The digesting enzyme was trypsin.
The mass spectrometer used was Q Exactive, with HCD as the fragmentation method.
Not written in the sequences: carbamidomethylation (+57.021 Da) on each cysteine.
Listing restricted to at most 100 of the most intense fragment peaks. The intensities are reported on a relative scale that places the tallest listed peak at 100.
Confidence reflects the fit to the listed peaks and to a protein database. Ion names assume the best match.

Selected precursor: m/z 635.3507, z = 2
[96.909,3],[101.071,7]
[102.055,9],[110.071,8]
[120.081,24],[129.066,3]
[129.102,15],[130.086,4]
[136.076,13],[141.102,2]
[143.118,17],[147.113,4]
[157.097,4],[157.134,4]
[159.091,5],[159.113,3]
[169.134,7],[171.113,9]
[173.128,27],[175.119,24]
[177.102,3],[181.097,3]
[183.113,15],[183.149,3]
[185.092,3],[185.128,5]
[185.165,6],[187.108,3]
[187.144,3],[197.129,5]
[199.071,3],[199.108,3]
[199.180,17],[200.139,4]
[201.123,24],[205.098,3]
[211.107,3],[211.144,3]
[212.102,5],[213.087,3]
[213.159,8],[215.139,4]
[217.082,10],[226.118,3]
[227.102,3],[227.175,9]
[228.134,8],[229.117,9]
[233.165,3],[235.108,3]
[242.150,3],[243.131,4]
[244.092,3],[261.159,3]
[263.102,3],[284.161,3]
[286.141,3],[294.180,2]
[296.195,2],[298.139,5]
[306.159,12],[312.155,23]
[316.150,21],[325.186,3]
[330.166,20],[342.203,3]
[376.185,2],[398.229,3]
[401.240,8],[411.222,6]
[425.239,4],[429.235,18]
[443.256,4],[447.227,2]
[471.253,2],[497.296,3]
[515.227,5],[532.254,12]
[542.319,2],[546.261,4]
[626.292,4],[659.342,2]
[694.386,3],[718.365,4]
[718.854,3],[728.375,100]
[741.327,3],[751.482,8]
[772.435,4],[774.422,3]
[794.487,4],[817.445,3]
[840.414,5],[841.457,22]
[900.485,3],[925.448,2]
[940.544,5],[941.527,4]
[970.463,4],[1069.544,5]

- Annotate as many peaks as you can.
  175.119 = y1; 306.159 = y2; 532.254 = y4; 728.375 = y6; 841.457 = y7; 201.123 = b2; 330.166 = b3; 429.235 = b4; 542.319 = b5; 515.227 = y4-NH3; 183.113 = b2-H2O; 312.155 = b3-H2O; 411.222 = b4-H2O; 173.128 = a2; 401.240 = a4; 169.134 = internal-PV-CO; 183.149 = internal-LP-CO; 185.165 = internal-VL-CO; 197.129 = internal-PV; 199.071 = internal-SE-H2O; 199.108 = internal-PE-CO; 211.107 = internal-EV-H2O; 211.144 = internal-LP; 213.159 = internal-VL; 217.082 = internal-SE; 227.102 = internal-PE; 229.117 = internal-EV; 294.180 = internal-PVP; 298.139 = internal-SEV-H2O; 316.150 = internal-SEV; 342.203 = internal-EVL; 102.055 = immonium E

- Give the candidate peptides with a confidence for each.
  #1 LSEVLPVPEMR 90%

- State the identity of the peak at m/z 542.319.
  You are looking at b5 at m/z 542.319, which corresponds to the first 5 residues (LSEVL), charge 1+.

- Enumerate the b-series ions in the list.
  b2, b3, b4 and b5.